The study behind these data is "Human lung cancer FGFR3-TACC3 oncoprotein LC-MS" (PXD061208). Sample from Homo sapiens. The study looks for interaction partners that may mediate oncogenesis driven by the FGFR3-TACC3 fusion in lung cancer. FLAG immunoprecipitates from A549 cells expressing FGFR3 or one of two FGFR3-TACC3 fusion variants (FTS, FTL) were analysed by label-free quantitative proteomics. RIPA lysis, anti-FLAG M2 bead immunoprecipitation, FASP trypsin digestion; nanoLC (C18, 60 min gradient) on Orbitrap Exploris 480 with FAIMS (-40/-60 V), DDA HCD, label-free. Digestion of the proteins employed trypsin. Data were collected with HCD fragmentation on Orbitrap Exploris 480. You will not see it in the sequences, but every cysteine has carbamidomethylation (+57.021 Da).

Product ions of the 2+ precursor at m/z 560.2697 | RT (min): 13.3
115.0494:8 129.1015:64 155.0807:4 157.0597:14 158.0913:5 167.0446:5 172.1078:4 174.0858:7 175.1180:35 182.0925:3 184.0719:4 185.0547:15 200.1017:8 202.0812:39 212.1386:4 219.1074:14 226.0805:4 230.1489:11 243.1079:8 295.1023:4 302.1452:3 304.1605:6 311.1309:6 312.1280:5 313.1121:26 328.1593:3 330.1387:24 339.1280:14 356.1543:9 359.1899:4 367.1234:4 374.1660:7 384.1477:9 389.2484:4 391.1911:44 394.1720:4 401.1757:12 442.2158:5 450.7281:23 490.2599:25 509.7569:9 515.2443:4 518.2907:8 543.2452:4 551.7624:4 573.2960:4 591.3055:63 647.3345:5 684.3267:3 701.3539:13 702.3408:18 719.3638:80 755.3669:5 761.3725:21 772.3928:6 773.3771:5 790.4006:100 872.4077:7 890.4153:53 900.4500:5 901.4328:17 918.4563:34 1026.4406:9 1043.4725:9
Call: SNQAQTVSER
Confidence: 99%
Also possible: -
Formula: C43H74N16O19
Calculated monoisotopic mass: 1118.5316 Da
Precursor error: -6.0 ppm
Bonds covered: 8 of 9
Organism: Homo sapiens
Precursor neutral mass: 1118.525 Da
Peaks accounted for:
790.4006,y7
719.3638,y6
591.3055,y5
391.1911,y3
202.0812,b2
175.1180,y1
918.4563,y8
313.1121,b3-NH3
490.2599,y4
330.1387,b3
450.7281,y8-H2O(2+)
702.3408,y6-NH3
901.4328,y8-NH3
185.0547,b2-NH3
701.3539,y6-H2O
401.1757,b4
384.1477,b4-NH3
200.1017,QA internal
243.1079,NQ internal
374.1660,y3-NH3
174.0858,a2
304.1605,y2
772.3928,y7-H2O
900.4500,y8-H2O
312.1280,b3-H2O
773.3771,y7-NH3
158.0913,y1-NH3
551.7624,precursor-NH3(2+)
172.1078,QA-CO internal
573.2960,y5-H2O
184.0719,b2-H2O
328.1593,QAQ internal
302.1452,a3
Looks chimeric with: TKENEELTR (2+, m/z 560.28): b2 230.1489, b3 359.1899, y3 389.2484, y4 518.2907, y5 647.3345, y6 761.3725, y7 890.4153